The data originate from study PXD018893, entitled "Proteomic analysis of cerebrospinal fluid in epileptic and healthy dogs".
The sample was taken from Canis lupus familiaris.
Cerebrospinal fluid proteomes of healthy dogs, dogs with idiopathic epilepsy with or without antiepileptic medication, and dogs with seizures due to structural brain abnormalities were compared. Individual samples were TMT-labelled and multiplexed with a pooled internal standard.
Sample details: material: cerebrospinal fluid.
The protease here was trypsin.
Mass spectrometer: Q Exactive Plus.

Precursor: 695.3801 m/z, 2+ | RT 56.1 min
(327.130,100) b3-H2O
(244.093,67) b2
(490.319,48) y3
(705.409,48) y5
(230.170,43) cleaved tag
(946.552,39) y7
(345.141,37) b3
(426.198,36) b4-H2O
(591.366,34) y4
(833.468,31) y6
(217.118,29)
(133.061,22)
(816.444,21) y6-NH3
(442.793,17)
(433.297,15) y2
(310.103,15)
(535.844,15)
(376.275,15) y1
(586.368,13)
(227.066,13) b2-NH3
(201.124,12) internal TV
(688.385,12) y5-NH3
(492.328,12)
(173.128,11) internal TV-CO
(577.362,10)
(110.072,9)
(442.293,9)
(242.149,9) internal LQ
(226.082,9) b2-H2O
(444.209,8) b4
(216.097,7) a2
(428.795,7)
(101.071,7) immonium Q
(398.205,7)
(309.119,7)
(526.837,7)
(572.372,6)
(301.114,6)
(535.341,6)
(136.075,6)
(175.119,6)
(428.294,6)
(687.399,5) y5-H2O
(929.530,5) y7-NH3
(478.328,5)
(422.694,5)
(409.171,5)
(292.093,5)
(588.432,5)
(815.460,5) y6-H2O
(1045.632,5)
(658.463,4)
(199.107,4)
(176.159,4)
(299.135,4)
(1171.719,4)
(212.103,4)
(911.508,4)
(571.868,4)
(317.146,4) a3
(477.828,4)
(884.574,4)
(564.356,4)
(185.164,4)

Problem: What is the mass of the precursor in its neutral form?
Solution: 1388.746 Da = 2 × (m/z − 1.00728).

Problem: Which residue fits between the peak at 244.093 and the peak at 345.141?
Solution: Gap of 101.048 observed, consistent with residue mass 101.048 for threonine (T).

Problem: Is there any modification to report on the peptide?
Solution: Yes, specifically a TMT 6/10/11-plex tag on K11.

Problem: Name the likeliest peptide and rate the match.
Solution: DQTVLQNTGGK[TMT6plex]
ID confidence: confident, 99%